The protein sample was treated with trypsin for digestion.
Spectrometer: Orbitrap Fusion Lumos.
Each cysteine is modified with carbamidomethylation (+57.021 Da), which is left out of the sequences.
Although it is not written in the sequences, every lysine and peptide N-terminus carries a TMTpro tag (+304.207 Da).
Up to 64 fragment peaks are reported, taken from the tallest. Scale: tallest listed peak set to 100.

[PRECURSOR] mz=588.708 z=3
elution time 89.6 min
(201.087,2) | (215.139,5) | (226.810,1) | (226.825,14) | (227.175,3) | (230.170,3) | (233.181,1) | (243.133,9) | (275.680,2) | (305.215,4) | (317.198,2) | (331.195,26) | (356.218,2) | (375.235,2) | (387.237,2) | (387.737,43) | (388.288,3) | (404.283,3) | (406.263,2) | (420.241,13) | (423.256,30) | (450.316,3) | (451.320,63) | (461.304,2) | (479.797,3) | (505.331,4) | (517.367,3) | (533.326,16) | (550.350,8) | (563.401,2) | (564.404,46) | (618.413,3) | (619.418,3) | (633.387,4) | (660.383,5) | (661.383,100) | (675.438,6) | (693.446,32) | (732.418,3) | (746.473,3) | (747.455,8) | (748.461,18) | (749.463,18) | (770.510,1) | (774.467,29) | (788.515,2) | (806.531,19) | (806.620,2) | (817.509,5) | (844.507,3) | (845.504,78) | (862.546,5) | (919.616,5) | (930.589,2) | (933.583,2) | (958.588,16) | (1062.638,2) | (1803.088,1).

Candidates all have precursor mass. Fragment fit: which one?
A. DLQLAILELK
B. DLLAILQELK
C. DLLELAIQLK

Select A (DLQLAILELK). b and y ions matched in the spectrum: 11 for A, 5 for B and 4 for C.

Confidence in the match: very strong
Ions assigned: 661.383 -> b3+, 845.504 -> b5+, 451.320 -> y1+, 564.404 -> y2+, 693.446 -> y3+, 774.467 -> b4+, 806.531 -> y4+, 533.326 -> b2+, 958.588 -> b6+, 420.241 -> b1+, 243.133 -> internal LE, 675.438 -> y3-H2O+, 817.509 -> a5+, 215.139 -> internal LE-CO, 919.616 -> y5+, 305.215 -> whole tag, 505.331 -> a2+, 633.387 -> a3+, 227.175 -> internal IL, 746.473 -> a4+, 356.218 -> internal ILE, 788.515 -> y4-H2O+, 930.589 -> a6+